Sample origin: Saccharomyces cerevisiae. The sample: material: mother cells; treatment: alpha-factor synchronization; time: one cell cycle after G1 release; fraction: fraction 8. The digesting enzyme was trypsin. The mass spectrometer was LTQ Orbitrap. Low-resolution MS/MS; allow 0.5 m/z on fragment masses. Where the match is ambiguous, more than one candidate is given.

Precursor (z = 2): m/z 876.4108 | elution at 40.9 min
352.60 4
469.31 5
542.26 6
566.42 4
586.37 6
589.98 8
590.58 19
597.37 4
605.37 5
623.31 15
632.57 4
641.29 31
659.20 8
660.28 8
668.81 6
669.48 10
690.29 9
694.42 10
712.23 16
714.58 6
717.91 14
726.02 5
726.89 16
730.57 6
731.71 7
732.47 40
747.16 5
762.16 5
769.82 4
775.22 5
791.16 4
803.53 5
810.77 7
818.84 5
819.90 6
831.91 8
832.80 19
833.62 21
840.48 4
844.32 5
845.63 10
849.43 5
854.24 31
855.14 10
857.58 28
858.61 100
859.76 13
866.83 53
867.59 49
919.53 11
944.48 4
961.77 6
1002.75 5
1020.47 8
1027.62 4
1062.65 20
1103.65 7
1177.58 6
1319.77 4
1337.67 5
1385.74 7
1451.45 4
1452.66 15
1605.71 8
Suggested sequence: IWDC[Carbamidomethyl]DTQTPMHTLK[Label:13C(6)] (confidence 99%)
PTMs: carbamidomethylation on C4 and a heavy SILAC label on K14
Elemental formula: C69[13C]6H116N20O24S2
Precursor error: -2.5 ppm
Bond coverage: 8 of 13
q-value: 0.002
Taxon: Saccharomyces cerevisiae
Residues whose order the peaks leave open: T6-Q7, P9-H11, T12-K14
Matched peaks:
352.60 4 ?
469.31 5 ?
542.26 6 ?
566.42 4 ?
586.37 6 ?
589.98 8 ?
590.58 19 ?
597.37 4 ?
605.37 5 ?
623.31 15 ?
632.57 4 ?
641.29 31 ?
659.20 8 ?
660.28 8 ?
668.81 6 ?
669.48 10 y11^2
690.29 9 b5
694.42 10 ?
712.23 16 ?
714.58 6 y6-18
717.91 14 y12-18^2
726.02 5 ?
726.89 16 y12^2
730.57 6 ?
731.71 7 ?
732.47 40 y6
747.16 5 ?
762.16 5 ?
769.82 4 ?
775.22 5 ?
791.16 4 ?
803.53 5 ?
810.77 7 ?
818.84 5 ?
819.90 6 y13^2
831.91 8 ?
832.80 19 ?
833.62 21 y7
840.48 4 ?
844.32 5 ?
845.63 10 ?
849.43 5 ?
854.24 31 ?
855.14 10 ?
857.58 28 ?
858.61 100 ?
859.76 13 ?
866.83 53 ?
867.59 49 ?
919.53 11 b7
944.48 4 y8-17
961.77 6 ?
1002.75 5 ?
1020.47 8 b8
1027.62 4 ?
1062.65 20 y9
1103.65 7 ?
1177.58 6 y10
1319.77 4 y11-18
1337.67 5 y11
1385.74 7 b11
1451.45 4 ?
1452.66 15 y12
1605.71 8 ?